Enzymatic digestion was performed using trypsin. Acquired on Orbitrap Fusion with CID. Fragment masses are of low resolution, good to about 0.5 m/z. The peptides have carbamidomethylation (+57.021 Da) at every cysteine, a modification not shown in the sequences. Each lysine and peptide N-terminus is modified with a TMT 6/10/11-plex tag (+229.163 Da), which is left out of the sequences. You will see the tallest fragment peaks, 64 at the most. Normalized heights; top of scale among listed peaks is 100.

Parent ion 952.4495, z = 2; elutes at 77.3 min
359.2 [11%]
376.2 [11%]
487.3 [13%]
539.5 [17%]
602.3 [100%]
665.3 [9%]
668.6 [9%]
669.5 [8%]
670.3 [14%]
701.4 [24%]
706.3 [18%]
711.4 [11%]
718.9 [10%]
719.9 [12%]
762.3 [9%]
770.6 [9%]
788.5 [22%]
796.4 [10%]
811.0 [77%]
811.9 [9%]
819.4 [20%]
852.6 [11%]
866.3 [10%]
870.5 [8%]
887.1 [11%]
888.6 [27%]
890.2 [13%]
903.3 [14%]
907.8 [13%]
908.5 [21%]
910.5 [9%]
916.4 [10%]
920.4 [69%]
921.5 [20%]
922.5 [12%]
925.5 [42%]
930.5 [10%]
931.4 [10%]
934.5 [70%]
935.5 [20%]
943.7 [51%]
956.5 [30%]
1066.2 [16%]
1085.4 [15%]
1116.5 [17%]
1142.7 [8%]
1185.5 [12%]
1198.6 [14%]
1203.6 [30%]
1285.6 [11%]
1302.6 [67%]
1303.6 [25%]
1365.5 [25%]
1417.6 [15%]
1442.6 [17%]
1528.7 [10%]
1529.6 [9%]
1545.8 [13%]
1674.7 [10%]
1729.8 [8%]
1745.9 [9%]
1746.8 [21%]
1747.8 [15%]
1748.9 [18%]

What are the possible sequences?
1. EQDCGEPASPAASISR, probability 0.90

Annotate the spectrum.
| m/z | ion |
|---|---|
| 602.3 | b3 |
| 920.4 | a6 |
| 1302.6 | y13 |
| 943.7 | precursor-H2O²⁺ |
| 1203.6 | b9 |
| 956.5 | y10 |
| 1303.6 | y13 isotope |
| 701.4 | y7 |
| 788.5 | y8 |
| 819.4 | b5 |
| 1116.5 | b8 |
| 1442.6 | b12 |
| 1417.6 | y14 |
| 487.3 | b2 |
| 1545.8 | y15 |
| 1185.5 | b9-H2O |
| 359.2 | b1 |
| 1285.6 | y13-NH3 |
| 1528.7 | y15-NH3 |
| 762.3 | b4 |
| 1729.8 | b15 |
| 1142.7 | y12 |

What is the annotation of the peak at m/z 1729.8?
What appears at m/z 1729.8 is b15, namely the first 15 residues (EQDCGEPASPAASIS), charge 1+.

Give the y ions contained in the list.
y7, y8, y10, y12, y13, y14 and y15.

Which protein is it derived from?
Frizzled-6 (FZD6, O60353), residues 612 to 627.